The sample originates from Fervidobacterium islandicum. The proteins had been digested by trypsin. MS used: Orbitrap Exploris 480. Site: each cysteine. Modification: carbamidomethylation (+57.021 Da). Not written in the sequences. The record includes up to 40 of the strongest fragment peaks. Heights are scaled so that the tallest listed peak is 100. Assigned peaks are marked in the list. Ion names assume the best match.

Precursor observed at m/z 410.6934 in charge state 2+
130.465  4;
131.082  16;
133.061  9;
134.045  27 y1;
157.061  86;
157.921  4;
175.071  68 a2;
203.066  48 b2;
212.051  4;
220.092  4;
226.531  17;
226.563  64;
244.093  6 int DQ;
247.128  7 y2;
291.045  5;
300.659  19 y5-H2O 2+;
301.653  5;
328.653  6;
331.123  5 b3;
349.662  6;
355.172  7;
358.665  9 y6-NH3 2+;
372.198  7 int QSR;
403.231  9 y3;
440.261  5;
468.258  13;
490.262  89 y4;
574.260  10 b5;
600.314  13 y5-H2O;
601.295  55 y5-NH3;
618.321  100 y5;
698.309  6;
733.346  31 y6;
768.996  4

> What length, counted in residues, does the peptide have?
It contains 7 residues.

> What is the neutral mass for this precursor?
(m/z − 1.00728) × 2 = 819.372 Da.

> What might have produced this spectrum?
SDQSRLD
Match confidence: 0.99
Other contenders: n/a

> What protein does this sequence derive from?
Keratin, type II cytoskeletal 1 (KRT1, P04264, Homo sapiens), residues 247 to 253.

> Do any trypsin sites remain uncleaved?
The peptide has 1, after R5.

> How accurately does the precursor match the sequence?
The error is 0.0 ppm relative to the theoretical m/z of 410.6934.